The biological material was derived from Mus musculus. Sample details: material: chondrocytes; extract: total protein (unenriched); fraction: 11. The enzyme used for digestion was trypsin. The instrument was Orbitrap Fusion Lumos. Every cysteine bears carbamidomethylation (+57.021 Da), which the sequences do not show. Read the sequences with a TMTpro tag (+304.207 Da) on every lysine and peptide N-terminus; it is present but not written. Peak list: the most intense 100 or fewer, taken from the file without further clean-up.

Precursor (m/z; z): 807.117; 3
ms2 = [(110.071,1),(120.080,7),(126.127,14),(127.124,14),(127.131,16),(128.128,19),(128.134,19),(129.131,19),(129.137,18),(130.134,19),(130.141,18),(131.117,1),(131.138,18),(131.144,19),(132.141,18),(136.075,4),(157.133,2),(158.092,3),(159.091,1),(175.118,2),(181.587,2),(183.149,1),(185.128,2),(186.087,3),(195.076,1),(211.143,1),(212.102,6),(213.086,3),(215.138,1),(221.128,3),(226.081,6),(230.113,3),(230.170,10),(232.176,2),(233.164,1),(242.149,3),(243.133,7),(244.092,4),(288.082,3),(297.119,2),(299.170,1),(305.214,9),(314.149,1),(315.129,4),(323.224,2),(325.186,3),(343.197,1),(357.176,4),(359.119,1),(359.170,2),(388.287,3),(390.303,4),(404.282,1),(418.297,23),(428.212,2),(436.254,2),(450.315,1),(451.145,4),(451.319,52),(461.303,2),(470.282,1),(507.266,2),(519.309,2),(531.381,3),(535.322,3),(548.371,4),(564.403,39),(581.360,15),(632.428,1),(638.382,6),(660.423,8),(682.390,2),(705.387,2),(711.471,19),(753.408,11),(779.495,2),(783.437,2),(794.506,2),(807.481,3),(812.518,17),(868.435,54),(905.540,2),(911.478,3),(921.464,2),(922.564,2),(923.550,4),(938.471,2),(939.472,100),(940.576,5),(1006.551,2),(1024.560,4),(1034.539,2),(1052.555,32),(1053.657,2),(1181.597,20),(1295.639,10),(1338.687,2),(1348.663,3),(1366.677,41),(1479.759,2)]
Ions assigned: 451.319 y1 +K, 564.403 y2 +I, 711.471 y3 +F, 812.518 y4 +T, 940.576 y5 +Q, 1053.657 y6 +L, 418.297 b1 +L, 581.360 b2 +Y, 638.382 b3 +G, 753.408 b4 +D, 868.435 b5 +D, 939.472 b6 +A, 1052.555 b7 +L, 1181.597 b8 +E, 1295.639 b9 +N, 1366.677 b10 +A, 1479.759 b11 +L, 794.506 y4-H2O, 922.564 y5-H2O, 923.550 y5-NH3, 911.478 y14-NH3²⁺, 921.464 b6-H2O, 1034.539 b7-H2O, 1348.663 b10-H2O, 390.303 a1, 1024.560 a7, 1338.687 a10, 157.133 internal AL-CO, 158.092 internal NA-CO, 185.128 internal AL, 186.087 internal NA, 212.102 internal QT-H2O, 215.138 internal LE-CO, 226.081 internal EN-H2O, 230.113 internal QT, 242.149 internal LQ, 243.133 internal LE, 244.092 internal EN, 288.082 internal GDD, 297.119 internal ENA-H2O, 299.170 internal NAL, 315.129 internal ENA, 325.186 internal LQT-H2O, 343.197 internal LQT, 357.176 internal LEN, 359.119 internal GDDA, 428.212 internal ALEN, 451.145 internal YGDD, 120.080 immonium F, 136.075 immonium Y, 305.214 intact tag, 126.127 reporter ion, 127.124 reporter ion, 127.131 reporter ion, 128.128 reporter ion, 128.134 reporter ion, 129.131 reporter ion, 129.137 reporter ion, 130.134 reporter ion, 130.141 reporter ion, 131.138 reporter ion, 131.144 reporter ion, 132.141 reporter ion
Candidates:
1. LYGDDALENALQTFIK: confident, 99%
PTMs: only the fixed ones; Molecular formula: C98[13C]14H177N21[15N]4O33; Intensity explained: 90%; Backbone bonds with an ion: 15 of 15; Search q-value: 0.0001; Protein: Exportin-7 (Xpo7, Q9EPK7); Protein positions: 855-870; Precursor neutral mass: 2418.329 Da; Stretches of unproven order: none